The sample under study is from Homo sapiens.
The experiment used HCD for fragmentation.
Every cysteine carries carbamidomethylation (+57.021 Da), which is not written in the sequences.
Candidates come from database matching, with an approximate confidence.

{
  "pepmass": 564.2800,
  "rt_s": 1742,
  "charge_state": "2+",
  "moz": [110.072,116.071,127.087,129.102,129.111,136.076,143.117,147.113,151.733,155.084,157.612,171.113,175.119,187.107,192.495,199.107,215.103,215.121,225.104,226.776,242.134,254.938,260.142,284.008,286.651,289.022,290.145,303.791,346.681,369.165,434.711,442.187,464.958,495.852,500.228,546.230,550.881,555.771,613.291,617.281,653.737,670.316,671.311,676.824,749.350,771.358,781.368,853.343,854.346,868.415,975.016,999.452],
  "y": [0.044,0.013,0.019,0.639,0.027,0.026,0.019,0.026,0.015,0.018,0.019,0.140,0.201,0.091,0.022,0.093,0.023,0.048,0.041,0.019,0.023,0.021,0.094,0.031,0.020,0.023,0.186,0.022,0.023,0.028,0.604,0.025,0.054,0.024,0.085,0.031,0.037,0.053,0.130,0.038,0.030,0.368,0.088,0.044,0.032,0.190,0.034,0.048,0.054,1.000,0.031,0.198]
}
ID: KMPTGPPEDR (prob. 99%)
Mods: none
Elemental formula: C47H78N14O16S
Calculated monoisotopic mass: 1126.5441 Da
Cleavages seen: 7 of 9
Protein: Aspartate-rich protein 1 (DRICH1, Q6PGQ1)
Position in protein: 66-75
Organism: Homo sapiens
Fragment assignments: int PT-CO 171.113; y1 175.119; int PT 199.107; b2-H2O 242.134; b2 260.142; y2 290.145; y8++ 434.711; y9++ 500.228; p-NH3++ 555.771; y5 613.291; y6 670.316; y7 771.358; y8 868.415; y9 999.452